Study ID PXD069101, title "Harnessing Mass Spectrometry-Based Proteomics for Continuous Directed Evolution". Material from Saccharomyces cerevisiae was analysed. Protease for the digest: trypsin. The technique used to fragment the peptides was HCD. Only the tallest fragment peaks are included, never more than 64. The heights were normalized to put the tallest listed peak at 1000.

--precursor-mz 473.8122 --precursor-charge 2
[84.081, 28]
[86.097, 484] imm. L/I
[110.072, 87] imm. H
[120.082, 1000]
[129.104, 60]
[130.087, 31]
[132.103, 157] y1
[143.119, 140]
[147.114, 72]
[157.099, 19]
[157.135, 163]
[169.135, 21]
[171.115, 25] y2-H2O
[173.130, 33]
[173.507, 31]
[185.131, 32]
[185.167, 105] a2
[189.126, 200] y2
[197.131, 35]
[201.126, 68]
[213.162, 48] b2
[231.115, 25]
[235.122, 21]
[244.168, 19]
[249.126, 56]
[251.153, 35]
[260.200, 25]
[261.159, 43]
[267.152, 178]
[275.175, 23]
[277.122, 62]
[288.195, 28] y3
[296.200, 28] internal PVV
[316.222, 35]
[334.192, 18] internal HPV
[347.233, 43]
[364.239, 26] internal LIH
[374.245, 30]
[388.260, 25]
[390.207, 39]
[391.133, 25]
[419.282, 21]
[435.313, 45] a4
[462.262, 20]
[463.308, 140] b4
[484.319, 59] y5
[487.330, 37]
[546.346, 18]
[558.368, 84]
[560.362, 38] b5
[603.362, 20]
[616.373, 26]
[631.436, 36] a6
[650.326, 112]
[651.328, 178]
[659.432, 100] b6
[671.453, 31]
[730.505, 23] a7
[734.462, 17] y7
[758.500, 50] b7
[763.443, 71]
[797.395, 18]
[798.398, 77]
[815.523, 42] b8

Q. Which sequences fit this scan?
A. {"VLIHPVVGL": "almost certain, 99%"}

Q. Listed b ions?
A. b2, b4, b5, b6, b7 and b8.

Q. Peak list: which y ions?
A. y1, y2, y3, y5 and y7.

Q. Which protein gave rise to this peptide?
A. Sulfate adenylyltransferase (MET3, P08536), residues 219 to 227.

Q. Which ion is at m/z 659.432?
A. m/z 659.432: b6, the first 6 residues (VLIHPV), charge 1+.